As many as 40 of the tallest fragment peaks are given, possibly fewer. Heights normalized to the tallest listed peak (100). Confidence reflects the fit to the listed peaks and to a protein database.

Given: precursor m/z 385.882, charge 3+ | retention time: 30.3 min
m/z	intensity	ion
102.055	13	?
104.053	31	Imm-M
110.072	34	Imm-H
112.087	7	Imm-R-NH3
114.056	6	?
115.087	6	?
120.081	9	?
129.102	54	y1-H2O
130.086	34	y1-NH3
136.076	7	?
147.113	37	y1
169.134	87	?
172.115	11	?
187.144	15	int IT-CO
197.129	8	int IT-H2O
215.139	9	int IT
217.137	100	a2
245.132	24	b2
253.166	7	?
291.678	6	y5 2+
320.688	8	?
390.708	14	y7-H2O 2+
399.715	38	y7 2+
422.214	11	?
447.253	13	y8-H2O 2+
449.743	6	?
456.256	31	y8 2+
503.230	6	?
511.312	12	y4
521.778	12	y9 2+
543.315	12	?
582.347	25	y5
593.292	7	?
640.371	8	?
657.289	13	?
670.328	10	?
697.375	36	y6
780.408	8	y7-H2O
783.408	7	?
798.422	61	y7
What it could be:
  LMITDAARHK | firm, 99%
Share of listed intensity explained: 72%
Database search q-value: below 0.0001
Taxon: Mus musculus

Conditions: The sample analysed here came from Mus musculus. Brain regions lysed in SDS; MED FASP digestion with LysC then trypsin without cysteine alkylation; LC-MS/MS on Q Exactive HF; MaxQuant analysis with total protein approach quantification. Sample conditions: strain: C57BL/10J; extract: SDS lysate, MED FASP LysC and trypsin digest. enzyme=trypsin. Measured on Q Exactive HF (HCD).